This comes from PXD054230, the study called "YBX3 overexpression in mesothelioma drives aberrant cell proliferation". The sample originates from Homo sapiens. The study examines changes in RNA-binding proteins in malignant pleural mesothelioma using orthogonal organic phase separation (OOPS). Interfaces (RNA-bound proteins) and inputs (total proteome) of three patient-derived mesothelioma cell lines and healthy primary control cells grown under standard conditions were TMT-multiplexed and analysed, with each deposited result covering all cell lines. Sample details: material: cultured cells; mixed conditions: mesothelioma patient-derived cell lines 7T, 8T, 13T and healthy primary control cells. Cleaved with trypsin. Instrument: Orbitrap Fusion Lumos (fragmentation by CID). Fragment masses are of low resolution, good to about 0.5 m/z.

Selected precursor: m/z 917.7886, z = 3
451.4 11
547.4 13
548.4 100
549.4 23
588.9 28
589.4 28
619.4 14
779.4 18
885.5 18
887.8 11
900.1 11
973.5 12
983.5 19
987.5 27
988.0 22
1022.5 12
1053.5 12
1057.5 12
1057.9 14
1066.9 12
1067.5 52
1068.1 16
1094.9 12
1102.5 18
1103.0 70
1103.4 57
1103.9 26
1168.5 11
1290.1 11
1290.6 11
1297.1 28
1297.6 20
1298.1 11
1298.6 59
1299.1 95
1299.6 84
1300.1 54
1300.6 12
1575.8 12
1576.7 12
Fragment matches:
y2	548.4
y16++	1103.4
b7++	588.9
y2 13C	549.4
y6	983.5
b16++	1102.5
y4	779.4
y3	619.4
b15-H2O++	1057.9
b2	547.4
b15++	1066.9
y11 13C	1576.7
y11	1575.8
y1	451.4
Interpretation: [+304.2071]-IENRFPDEATC[+57.0215]MGFC[+57.0215]APK[+304.2071] (prob. 0.90)
Mods: a TMTpro tag on the N-terminus, carbamidomethylation on C11, carbamidomethylation on C15 and a TMTpro tag on K18
Elemental formula: C107[13C]14H189N27[15N]4O35S3
Monoisotopic mass: 2750.3476 Da
Mass error: -1.3 ppm
Share of listed intensity explained: 32%
Backbone bonds with an ion: 7 of 17
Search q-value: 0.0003
From protein: Tissue factor pathway inhibitor 2 (TFPI2, P48307)
Position in protein: 135-152
Observed mass: 2750.344 Da